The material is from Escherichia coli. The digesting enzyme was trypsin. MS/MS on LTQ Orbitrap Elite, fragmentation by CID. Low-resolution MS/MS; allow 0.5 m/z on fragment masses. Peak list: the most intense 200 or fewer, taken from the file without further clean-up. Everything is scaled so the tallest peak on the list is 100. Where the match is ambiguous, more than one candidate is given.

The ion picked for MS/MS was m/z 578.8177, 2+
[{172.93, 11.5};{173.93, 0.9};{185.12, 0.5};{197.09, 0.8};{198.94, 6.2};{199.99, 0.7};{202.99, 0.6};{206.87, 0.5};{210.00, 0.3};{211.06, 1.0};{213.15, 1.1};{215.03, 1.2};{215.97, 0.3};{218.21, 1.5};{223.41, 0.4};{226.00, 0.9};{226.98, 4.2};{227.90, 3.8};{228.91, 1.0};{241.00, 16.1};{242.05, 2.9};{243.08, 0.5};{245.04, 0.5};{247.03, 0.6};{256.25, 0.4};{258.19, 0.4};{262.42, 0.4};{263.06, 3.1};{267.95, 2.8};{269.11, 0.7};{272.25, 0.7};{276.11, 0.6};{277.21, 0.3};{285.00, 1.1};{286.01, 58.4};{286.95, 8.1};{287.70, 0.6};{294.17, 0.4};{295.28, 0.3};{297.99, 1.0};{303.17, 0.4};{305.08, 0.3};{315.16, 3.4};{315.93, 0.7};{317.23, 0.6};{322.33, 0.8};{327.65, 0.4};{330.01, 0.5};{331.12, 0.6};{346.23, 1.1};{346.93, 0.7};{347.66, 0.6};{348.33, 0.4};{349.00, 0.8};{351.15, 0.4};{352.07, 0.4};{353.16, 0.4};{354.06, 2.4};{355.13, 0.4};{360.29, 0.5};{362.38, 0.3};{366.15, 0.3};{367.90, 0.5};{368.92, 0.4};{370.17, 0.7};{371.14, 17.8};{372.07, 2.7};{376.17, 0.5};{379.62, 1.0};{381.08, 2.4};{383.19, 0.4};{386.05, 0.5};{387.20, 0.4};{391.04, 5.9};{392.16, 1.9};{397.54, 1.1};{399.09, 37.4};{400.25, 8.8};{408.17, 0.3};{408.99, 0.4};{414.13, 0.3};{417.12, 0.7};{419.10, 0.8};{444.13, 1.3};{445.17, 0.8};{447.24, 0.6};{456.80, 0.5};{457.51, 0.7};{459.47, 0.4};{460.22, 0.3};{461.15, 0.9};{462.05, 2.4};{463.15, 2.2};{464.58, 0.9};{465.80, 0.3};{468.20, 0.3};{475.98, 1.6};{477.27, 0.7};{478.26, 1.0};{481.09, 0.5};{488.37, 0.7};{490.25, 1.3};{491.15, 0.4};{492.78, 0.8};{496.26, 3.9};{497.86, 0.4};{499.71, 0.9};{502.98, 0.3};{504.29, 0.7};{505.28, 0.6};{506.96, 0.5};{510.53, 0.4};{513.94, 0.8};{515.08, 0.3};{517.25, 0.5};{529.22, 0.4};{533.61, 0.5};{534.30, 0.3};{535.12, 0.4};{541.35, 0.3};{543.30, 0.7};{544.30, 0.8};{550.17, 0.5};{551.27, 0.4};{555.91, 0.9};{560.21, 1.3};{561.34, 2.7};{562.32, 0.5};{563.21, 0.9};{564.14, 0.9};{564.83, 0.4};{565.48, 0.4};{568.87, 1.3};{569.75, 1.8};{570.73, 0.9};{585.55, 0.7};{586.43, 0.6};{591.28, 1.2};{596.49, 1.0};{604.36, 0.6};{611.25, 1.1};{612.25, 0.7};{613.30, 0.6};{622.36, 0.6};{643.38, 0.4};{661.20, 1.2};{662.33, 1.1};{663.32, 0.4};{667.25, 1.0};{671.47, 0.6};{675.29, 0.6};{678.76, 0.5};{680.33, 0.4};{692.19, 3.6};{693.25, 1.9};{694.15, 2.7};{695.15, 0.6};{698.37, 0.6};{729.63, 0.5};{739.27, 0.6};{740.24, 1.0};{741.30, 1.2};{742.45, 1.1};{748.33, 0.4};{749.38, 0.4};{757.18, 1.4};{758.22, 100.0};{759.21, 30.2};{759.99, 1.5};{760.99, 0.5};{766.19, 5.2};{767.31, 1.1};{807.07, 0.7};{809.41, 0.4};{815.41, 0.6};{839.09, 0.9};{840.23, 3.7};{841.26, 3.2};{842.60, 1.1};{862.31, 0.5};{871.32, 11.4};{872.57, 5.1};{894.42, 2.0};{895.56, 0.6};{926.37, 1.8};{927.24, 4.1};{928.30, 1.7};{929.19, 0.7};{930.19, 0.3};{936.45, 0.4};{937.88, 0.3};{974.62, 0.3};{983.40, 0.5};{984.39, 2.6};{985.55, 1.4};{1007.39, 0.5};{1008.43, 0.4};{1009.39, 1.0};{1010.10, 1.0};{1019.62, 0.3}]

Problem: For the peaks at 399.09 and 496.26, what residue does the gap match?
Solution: For a gap of 97.17, the match is proline (P), with residue mass 97.05.

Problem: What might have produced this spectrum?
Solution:
1. TAIIPGNVKDE 99%

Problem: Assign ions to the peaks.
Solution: 263.06: y(2), 391.04: y(3), 758.22: y(7), 871.32: y(8), 984.39: y(9), 172.93: b(2), 286.01: b(3), 399.09: b(4), 496.26: b(5), 766.19: b(8), 267.95: b(3)-H2O, 381.08: b(4)-H2O, 371.14: a(4), 392.16: y(3)+i, 400.25: b(4)+i, 759.21: y(7)+i, 767.31: b(8)+i, 985.55: y(9)+i

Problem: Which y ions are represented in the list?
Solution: y2, y3, y7, y8 and y9.

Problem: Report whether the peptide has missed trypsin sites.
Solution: Total missed: 1 (after K9).

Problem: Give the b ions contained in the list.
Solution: b2, b3, b4, b5 and b8.